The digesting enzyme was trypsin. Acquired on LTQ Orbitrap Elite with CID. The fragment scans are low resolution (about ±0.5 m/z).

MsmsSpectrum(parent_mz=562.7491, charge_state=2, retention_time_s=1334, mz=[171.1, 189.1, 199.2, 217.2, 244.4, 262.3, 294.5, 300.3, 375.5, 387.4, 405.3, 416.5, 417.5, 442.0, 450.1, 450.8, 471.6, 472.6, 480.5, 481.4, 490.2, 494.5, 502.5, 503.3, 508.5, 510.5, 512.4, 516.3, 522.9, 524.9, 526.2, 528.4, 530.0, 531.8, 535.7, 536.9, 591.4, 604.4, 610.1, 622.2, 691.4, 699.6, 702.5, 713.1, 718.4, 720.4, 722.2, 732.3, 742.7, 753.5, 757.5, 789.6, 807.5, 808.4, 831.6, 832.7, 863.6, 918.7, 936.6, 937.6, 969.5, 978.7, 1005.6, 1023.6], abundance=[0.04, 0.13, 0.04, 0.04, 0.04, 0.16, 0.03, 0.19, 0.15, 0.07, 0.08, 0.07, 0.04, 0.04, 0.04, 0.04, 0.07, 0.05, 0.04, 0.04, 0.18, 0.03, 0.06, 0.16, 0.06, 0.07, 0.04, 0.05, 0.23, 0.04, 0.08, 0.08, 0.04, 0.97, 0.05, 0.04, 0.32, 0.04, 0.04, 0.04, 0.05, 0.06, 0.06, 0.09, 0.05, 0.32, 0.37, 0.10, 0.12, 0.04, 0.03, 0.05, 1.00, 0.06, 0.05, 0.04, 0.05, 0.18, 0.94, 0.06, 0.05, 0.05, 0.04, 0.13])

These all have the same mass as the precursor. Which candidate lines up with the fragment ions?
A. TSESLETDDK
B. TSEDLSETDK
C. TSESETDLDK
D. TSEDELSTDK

Selected: C, TSESETDLDK.

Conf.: almost certain
Fragment matches:
807.5: y7
936.6: y8
720.4: y6
591.4: y5
300.3: b3-H2O
490.2: y4
503.3: y9-H2O²⁺
262.3: y2
375.5: y3
1023.6: y9
189.1: b2
732.3: b7-H2O
405.3: b4
387.4: b4-H2O
808.4: y7 M+1
702.5: y6-H2O
937.6: y8 M+1
789.6: y7-H2O
863.6: b8
516.3: b5-H2O
1005.6: y9-H2O
171.1: b2-H2O
512.4: y9²⁺